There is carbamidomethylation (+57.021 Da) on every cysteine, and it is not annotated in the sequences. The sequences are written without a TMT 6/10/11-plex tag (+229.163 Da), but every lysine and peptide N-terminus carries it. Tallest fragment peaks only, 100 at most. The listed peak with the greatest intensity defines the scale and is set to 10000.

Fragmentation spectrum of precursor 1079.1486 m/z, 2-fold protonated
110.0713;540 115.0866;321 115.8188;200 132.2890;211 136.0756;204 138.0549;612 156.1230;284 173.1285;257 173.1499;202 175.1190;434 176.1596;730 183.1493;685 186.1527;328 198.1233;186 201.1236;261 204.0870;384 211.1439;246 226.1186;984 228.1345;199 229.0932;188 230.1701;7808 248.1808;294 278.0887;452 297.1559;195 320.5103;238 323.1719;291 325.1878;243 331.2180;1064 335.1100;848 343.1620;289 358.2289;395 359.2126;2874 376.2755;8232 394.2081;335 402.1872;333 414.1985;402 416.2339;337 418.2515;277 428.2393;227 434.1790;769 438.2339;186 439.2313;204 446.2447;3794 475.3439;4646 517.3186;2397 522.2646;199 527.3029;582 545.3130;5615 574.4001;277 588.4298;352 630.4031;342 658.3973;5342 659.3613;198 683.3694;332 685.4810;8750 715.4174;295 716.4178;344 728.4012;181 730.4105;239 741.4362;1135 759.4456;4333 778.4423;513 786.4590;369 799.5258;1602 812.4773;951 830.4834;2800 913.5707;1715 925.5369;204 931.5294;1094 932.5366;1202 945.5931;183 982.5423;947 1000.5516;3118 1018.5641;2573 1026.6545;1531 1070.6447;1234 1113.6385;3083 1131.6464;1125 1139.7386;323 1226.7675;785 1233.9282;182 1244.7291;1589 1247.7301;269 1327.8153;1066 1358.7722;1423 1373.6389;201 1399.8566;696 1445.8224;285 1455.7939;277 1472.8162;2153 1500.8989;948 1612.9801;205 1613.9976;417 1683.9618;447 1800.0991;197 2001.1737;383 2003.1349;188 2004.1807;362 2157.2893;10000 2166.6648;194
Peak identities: 173.13 internal-SI-CO, 183.15 internal-PI-CO, 201.12 internal-SI, 211.14 internal-PI, 228.13 internal-LN, 229.09 internal-NN, 230.17 intact tag, 325.19 internal-NPI, 331.22 a1+, 359.21 b1+, 376.28 y1+, 418.25 a2+, 439.23 internal-LNNP, 446.24 b2+, 475.34 y2+, 517.32 a3+, 527.30 b3-H2O+, 545.31 b3+, 588.43 y3+, 630.40 a4+, 658.40 b4+, 685.48 y4+, 741.44 b5-H2O+, 759.45 b5+, 799.53 y5+, 812.48 b6-H2O+, 830.48 b6+, 913.57 y6+, 931.53 b7+, 932.54 b7+ isotope, 1000.55 b8-H2O+, 1018.56 b8+, 1026.65 y7+, 1070.64 p-NH3++, 1113.64 b9-H2O+, 1131.65 b9+, 1139.74 y8+, 1226.77 y9+, 1244.73 b10+, 1327.82 y10+, 1358.77 b11+, 1455.79 b12-NH3+, 1472.82 b12+, 1612.98 y13+, 2157.29 p+
Peptide matches:
- ESVLTATSILNNPIVK | 99%
Elemental formula: C91[13C]8H171N21[15N]2O29 | Intensity explained: 83% | Cleavages seen: 15 of 15 | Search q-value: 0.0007

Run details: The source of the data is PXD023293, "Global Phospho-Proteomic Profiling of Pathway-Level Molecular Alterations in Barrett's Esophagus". Origin (species): Homo sapiens. Recorded for this sample: material: esophageal biopsy; multiplexed: Barrett's esophagus, paired adjacent normal and non-Barrett's control biopsies. Digest: trypsin. Data were collected on Q Exactive HF-X. Fragment peaks have been charge-reduced to 1+ wherever their charge could be determined.